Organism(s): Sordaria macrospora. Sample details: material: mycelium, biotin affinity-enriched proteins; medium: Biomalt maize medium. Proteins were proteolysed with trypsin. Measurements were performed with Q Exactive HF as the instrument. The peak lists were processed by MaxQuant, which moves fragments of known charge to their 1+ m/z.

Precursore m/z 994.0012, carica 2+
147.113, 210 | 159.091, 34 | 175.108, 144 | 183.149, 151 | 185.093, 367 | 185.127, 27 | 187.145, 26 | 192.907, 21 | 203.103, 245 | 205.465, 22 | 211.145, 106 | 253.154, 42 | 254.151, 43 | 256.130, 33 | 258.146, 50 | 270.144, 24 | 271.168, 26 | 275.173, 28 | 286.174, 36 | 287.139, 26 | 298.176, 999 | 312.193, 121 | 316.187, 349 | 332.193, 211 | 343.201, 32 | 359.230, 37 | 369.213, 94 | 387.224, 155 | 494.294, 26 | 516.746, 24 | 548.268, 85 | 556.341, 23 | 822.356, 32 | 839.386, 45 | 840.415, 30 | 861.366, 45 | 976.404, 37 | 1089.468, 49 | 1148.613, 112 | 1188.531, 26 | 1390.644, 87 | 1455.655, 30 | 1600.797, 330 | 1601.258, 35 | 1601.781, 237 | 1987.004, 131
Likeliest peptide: TTLAPLTTVIDQYSEGQK with a sodium ion in place of a proton (+21.982 Da); the site is not settled (confidence 90%)
Protein match: Biotin carboxylase (SMACR_09567, A0A8S8ZG96)
Protein positions: 896-913
Precursor neutral mass: 1985.988 Da
Labelled peaks: 147.113: y1 | 275.173: y2 | 332.193: y3 | 548.268: y5 | 839.386: y7 | 976.404: y8 | 1089.468: y9 | 1188.531: y10 | 1390.644: y12 | 1600.797: y14 | 203.103: b2 | 316.187: b3 | 387.224: b4 | 1148.613: b11 | 258.146: y2-NH3 | 822.356: y7-NH3 | 185.093: b2-H2O | 298.176: b3-H2O | 369.213: b4-H2O | 175.108: a2 | 359.230: a4 | 1987.004: precursor | 183.149: PL-CO internal | 185.127: LA internal | 211.145: PL internal | 286.174: TLA internal | 312.193: PLT internal